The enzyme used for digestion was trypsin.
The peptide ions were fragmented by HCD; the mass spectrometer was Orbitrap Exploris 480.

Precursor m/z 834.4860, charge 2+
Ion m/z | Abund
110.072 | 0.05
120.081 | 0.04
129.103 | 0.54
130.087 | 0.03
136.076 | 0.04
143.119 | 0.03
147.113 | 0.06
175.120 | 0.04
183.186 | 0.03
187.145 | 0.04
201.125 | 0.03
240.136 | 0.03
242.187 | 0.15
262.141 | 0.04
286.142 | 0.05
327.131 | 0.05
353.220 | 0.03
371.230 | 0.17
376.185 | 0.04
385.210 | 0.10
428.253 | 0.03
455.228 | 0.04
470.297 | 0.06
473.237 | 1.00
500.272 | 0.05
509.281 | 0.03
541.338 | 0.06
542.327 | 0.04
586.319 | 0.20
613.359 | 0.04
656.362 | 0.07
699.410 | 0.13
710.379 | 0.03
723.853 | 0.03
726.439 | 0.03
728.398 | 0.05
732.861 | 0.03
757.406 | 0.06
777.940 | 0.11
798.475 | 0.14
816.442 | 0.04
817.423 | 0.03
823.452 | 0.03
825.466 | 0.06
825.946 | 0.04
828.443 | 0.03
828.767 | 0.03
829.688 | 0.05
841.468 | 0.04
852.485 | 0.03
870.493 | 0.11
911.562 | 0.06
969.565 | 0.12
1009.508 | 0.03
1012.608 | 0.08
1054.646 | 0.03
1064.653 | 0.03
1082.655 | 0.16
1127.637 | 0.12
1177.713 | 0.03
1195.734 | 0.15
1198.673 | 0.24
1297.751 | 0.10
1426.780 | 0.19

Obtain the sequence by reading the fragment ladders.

The uncharged mass of the precursor at m/z 834.4860 (2+) is 1666.957 Da.

For the y series, read from the C-terminus and start from water plus a proton (19.018):
y1 147.113: +128.095 = K
y2 262.141: +115.028 = D
y3 376.185: +114.044 = N
y4 473.237: +97.052 = P
y5 586.319: +113.082 = L/I
y6 699.410: +113.091 = L/I
y7 798.475: +99.065 = V
y8 911.562: +113.087 = L/I
y9 1012.608: +101.046 = T
y10 1127.637: +115.029 = D
y11 1198.673: +71.036 = A
y12 1297.751: +99.078 = V
y13 1426.780: +129.029 = E
Subtract the last y ion from the whole peptide (MH+): 241.18 = perhaps K + L/I (order unknown)

b ions in order from the N-terminus, measured from a proton (1.007):
b2 242.187: +241.180 = perhaps K + L/I (order unknown)
b3 371.230: +129.043 = E
b4 470.297: +99.067 = V
b5 541.338: +71.041 = A
b6 656.362: +115.024 = D
b7 757.406: +101.044 = T
b8 870.493: +113.087 = L/I
b9 969.565: +99.072 = V
b10 1082.655: +113.090 = L/I
b11 1195.734: +113.079 = L/I

Combined: [gap 241.180]EVADTLVLLPNDK. These steps give only the mass of each gap. Read L as L or I.

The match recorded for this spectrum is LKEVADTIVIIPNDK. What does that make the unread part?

241.180 = LK (calculated 241.179)
Peptide mass: 1666.951 Da (calculated).

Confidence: 99%
Peak identities:
y4 473.237
y1-H2O 129.103
y11 1198.673
y5 586.319
y13 1426.780
b3 371.230
b10 1082.655
b2 242.187
b11 1195.734
y7 798.475
y6 699.410
y10 1127.637
b9 969.565
b8 870.493
y14²⁺ 777.940
y12 1297.751
y9 1012.608
b6 656.362
y8 911.562
b7 757.406
y1 147.113
b4 470.297
b5 541.338
internal PND 327.131
internal VAD 286.142
y3 376.185
y4-H2O 455.228
y2 262.141
y1-NH3 130.087
b11-H2O 1177.713
b8-H2O 852.485
internal KEVA 428.253
b3-H2O 353.220
b10-H2O 1064.653